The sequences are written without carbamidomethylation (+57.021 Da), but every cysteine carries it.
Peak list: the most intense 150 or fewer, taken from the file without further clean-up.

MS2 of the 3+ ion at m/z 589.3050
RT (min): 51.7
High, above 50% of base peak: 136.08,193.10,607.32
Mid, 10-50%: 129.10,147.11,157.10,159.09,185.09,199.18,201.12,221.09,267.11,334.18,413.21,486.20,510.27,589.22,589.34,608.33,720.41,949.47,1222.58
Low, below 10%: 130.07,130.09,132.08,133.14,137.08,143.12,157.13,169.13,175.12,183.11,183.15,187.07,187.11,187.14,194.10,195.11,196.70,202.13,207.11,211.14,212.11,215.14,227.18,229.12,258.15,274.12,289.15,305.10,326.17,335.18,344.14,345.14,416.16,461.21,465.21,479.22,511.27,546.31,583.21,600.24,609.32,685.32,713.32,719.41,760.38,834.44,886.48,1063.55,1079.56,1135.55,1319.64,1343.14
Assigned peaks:
129.10,y1-H2O
130.07,y2-NH3++
130.09,y1-NH3
136.08,imm Y
137.08,imm Y iso1
147.11,y1
157.10,internal PS-CO
159.09,imm W
183.15,internal LP-CO
185.09,internal PS
193.10,a2
194.10,a2 iso1
195.11,internal PP
199.18,internal IL-CO
207.11,y3++
211.14,internal LP
221.09,b2
227.18,internal IL
258.15,y2-H2O
267.11,internal HE
274.12,internal SW
334.18,b3
335.18,b3 iso1
413.21,y3
416.16,internal WDN
461.21,internal PPHE
486.20,internal PSWD
510.27,y4
511.27,y4 iso1
600.24,internal PSWDN
607.32,y5
608.33,y5 iso1
713.32,internal PSWDNL
720.41,y6
834.44,y7
949.47,y8
1135.55,y9
1222.58,y10
1319.64,y11
Top candidate: GYILPSWDNLPPHEK
Assignment confidence: 0.99
Mods: none
Chemical formula: C83H120N20O23
Species: Sordaria macrospora
Neutral mass: 1764.893 Da
Residues the ladder does not order: G1-Y2, H13-E14

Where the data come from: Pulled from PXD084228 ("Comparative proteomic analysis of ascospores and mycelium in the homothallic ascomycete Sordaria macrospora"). The sample was sourced from Sordaria macrospora. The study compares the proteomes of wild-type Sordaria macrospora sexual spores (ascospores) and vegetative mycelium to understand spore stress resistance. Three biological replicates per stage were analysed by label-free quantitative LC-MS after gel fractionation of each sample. The sample: genotype: wild type; medium: SWG medium. Protein cleavage by trypsin. Spectra from Q Exactive HF, fragmentation method HCD.